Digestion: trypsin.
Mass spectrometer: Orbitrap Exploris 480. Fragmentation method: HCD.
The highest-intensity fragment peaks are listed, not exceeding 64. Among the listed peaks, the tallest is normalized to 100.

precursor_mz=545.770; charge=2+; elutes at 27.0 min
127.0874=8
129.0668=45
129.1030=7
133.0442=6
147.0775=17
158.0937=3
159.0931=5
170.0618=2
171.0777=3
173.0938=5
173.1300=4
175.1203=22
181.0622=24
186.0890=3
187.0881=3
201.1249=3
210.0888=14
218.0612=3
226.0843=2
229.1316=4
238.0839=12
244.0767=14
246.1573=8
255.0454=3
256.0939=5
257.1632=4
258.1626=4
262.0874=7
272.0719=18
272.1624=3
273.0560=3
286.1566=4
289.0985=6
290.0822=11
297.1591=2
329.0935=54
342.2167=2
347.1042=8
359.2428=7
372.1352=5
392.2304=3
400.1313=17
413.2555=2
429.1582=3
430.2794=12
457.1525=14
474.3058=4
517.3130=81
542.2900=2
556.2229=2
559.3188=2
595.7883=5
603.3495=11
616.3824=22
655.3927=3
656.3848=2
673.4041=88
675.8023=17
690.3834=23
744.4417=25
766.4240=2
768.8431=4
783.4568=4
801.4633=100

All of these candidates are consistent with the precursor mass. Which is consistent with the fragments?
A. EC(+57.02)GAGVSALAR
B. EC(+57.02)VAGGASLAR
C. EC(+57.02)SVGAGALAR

A, sequence EC(+57.02)GAGVSALAR. Series b and y, matched ions: 11 for A, 6 for B and 6 for C.

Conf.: 0.99
Ions assigned: internal GA at 129.0668, Imm-C(cam) at 133.0442, y1-NH3 at 158.0937, y1 at 175.1203, internal GAG at 186.0890, internal C(+57.02)G at 218.0612, y2-NH3 at 229.1316, y2 at 246.1573, a2 at 262.0874, b2-H2O at 272.0719, internal SAL at 272.1624, internal C(+57.02)GA at 289.0985, b2 at 290.0822, b3-H2O at 329.0935, y3-NH3 at 342.2167, b3 at 347.1042, y3 at 359.2428, y9-H2O^2+ at 392.2304, b4-H2O at 400.1313, y4-NH3 at 413.2555, y4 at 430.2794, b5-H2O at 457.1525, y5 at 517.3130, b6-H2O at 556.2229, y6 at 616.3824, y7-H2O at 655.3927, y7 at 673.4041, y8 at 744.4417, y9-H2O at 783.4568, y9 at 801.4633